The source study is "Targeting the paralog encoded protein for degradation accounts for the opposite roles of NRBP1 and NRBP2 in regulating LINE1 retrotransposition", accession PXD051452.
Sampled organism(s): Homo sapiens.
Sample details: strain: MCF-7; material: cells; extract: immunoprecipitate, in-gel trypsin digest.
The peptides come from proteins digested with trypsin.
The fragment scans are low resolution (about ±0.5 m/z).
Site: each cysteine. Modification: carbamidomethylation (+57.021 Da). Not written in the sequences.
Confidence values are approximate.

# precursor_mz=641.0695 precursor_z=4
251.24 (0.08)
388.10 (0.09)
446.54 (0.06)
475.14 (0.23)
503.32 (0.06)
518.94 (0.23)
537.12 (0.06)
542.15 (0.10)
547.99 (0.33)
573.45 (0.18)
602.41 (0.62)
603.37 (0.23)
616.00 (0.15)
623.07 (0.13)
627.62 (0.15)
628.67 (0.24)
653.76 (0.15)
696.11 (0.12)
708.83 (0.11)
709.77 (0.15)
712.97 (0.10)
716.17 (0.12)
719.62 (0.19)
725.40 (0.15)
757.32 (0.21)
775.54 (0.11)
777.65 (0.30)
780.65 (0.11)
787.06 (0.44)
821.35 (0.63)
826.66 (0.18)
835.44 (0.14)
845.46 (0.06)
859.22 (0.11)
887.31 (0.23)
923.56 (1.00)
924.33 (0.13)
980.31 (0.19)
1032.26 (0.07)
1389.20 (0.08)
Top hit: SRAEAE[+14.0157]SM[+15.9949]YQIKYEELQSLAGK 15%; alternatively SRAE[+14.0157]AESM[+15.9949]YQIKYEELQSLAGK 15%; alternatively SR[+14.0157]AEAESM[+15.9949]YQIKYEELQSLAGK 5%
The peaks do not settle the modification site.
Measured neutral mass: 2560.249 Da
Assignments under the best match: 388.10 = y(4), 446.54 = b(8)++, 475.14 = y(5), 503.32 = y(13)+++, 616.00 = b(15)+++, 653.76 = b(16)+++, 712.97 = b(12)++, 716.17 = y(7), 725.40 = b(18)+++, 787.06 = b(20)+++, 835.44 = y(14)++, 845.46 = y(8), 859.22 = b(14)++, 923.56 = b(15)++, 980.31 = b(16)++